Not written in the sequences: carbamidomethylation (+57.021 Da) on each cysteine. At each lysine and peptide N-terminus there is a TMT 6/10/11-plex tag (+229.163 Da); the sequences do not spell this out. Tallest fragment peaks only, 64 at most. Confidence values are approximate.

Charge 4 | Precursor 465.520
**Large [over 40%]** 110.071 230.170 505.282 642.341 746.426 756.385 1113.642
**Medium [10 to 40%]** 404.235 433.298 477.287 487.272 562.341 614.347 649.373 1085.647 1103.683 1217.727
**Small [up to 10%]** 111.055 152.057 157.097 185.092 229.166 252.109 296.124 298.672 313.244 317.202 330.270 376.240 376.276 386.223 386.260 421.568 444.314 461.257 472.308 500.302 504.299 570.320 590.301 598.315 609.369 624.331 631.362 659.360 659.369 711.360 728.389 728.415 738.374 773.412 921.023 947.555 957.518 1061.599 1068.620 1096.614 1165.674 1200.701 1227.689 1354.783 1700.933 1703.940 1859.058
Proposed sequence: SSTHNKPSEGK
Estimated probability: 0.99
Runners-up: none close
Modified residues: only the fixed ones; Molecular formula: C71[13C]12H138N19[15N]3O25; Cleavages seen: 10 of 10; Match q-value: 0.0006; Protein: SPATS2-like protein (SPATS2L, Q9NUQ6); Taxon: Homo sapiens; Precursor neutral mass: 1858.051 Da
Fragment assignments:
ion	m/z
Imm-H	110.07
int PS-CO	157.10
int PS	185.09
tag ion	230.17
int HN	252.11
b1	317.20
a2	376.24
y1	376.28
b2-H2O	386.22
b2	404.24
y2	433.30
int NK-CO	444.31
int NK	472.31
a3	477.29
b3-H2O	487.27
b3	505.28
y3	562.34
y7 2+	609.37
a4	614.35
b4-H2O	624.33
y4-H2O	631.36
b4	642.34
y4	649.37
a5	728.39
y9 2+	728.42
b5-H2O	738.37
y5	746.43
b5	756.39
a6	1085.65
b6-NH3	1096.61
y6	1103.68
b6	1113.64
y7-NH3	1200.70
y7	1217.73
y8	1354.78
precursor	1859.06

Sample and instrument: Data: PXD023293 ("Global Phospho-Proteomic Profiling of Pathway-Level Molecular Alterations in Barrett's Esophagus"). Sample species: Homo sapiens. Sample conditions: material: esophageal biopsy; multiplexed: Barrett's esophagus, paired adjacent normal and non-Barrett's control biopsies. Digestion: trypsin. MS/MS acquired on Q Exactive HF-X. Charge deconvolution was applied to those fragments whose charge was readable.